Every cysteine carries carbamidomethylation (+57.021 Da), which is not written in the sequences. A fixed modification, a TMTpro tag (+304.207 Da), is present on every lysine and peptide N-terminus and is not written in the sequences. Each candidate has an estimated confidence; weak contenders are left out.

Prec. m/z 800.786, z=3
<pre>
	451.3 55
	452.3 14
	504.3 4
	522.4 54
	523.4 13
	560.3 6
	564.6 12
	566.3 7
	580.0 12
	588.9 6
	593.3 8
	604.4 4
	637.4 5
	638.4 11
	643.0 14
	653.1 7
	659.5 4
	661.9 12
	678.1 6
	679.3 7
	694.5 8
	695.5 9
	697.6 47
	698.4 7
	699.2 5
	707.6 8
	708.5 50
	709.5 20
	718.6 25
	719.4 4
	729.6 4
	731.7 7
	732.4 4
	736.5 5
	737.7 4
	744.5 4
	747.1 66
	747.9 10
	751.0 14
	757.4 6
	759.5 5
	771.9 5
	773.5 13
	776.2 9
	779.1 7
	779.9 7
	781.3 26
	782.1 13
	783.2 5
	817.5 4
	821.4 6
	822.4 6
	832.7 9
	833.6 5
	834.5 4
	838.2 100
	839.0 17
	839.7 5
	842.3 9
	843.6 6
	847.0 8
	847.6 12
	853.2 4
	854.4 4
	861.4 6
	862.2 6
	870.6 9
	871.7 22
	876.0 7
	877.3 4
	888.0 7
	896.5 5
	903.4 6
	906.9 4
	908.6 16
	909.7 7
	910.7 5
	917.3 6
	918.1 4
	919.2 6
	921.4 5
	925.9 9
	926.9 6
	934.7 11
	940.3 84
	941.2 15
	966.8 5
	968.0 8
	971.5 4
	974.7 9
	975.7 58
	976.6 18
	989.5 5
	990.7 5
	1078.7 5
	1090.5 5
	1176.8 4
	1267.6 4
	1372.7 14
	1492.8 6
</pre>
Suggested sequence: FANVTQIEDAVSLWAK, very strong, 99%
PTMs: only the fixed ones
Cleavages seen: 10 of 15
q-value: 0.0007
Source protein: Splicing factor 3A subunit 3 (SF3A3, Q12874)
Protein positions: 446-461
Precursor neutral mass: 2399.336 Da
Interpreted peaks:
y1	451.3
y2	522.4
y3	708.5
y4	821.4
y5	908.6
y10++	718.6
b3	637.4
b4	736.5
b8++	604.4
b10++	697.6
b11	1492.8
b11++	747.1
b13++	847.0
b14++	940.3
b15++	975.7
y11-H2O++	773.5
b13-H2O++	838.2
y9++ or b9++	661.9
y3 M+1	709.5
y5 M+1	909.7

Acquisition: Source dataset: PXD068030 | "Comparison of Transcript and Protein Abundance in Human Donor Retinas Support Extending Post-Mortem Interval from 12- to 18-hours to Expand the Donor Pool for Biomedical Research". The sample was sourced from Homo sapiens. The sample: material: retina (macular punch inferior to fovea); mixed in multiplex: post-mortem interval 12 h and 18 h, 7 donors; fraction: high pH fraction 32% acetonitrile. Digested with trypsin. Tandem mass spectra were obtained on Orbitrap Eclipse by means of CID fragmentation. Fragments were measured at unit resolution, so match them within 0.5 m/z.